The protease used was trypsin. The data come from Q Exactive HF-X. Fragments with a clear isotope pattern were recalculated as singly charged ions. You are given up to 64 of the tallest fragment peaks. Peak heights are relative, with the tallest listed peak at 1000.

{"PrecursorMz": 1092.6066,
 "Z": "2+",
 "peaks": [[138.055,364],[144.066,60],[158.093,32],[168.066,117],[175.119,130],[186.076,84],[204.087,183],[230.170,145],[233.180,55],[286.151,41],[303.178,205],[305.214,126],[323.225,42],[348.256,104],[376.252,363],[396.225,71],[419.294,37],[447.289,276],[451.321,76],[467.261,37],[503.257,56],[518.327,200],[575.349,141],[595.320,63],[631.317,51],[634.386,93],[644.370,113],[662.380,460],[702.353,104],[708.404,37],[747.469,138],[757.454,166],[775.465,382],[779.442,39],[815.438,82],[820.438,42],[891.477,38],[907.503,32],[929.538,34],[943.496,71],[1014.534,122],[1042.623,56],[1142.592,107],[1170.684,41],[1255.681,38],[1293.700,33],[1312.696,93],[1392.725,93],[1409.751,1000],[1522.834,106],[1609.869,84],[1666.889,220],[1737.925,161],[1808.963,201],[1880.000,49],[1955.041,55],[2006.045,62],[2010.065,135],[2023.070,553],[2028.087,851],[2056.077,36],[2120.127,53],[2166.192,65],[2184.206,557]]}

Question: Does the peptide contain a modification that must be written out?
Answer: Yes, it has a TMTpro tag on the N-terminus.

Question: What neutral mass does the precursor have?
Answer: 2183.199 Da, i.e. (m/z − 1.00728) × 2.

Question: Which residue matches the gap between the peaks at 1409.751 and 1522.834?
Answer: Peak-to-peak difference 113.083; matches leucine or isoleucine (L/I), residue mass 113.084.

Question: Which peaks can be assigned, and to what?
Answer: y1 +R 175.119 | y2 +Q 303.178 | y4 +AE 503.257 | y5 +Q 631.317 | y6 +A 702.353 | y7 +L 815.438 | y8 +Q 943.496 | y9 +A 1014.534 | y10 +Q 1142.592 | y11 +L 1255.681 | y12 +G 1312.696 | y13 +P 1409.751 | y14 +L 1522.834 | y15 +S 1609.869 | y16 +G 1666.889 | y17 +A 1737.925 | y18 +A 1808.963 | b1 +[TMTpro]-A 376.252 | b2 +A 447.289 | b3 +A 518.327 | b4 +G 575.349 | b5 +S 662.380 | b6 +L 775.465 | b8 +PG 929.538 | b9 +L 1042.623 | b10 +Q 1170.684 | y1-NH3 158.093 | y2-NH3 286.151 | y13-NH3 1392.725 | b5-H2O 644.370 | b6-H2O 757.454 | a1 348.256 | a2 419.294 | a5 634.386 | a6 747.469 | precursor 2184.206 | int(PGLQ) 396.225 | int(PGLQA) 467.261 | int(PGLQAQ) 595.320 | intact tag 305.214

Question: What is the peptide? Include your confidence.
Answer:
* [TMTpro]-AAAGSLPGLQAQLAQAEQR, 0.99

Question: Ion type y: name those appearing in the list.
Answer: y1, y2, y4, y5, y6, y7, y8, y9, y10, y11, y12, y13, y14, y15, y16, y17 and y18.

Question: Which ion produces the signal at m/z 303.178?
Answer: It is y2 at m/z 303.178: the last 2 residues (QR), charge 1+.

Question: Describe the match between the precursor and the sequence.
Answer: The calculated m/z comes out at 1092.6064, for an error of +0.2 ppm.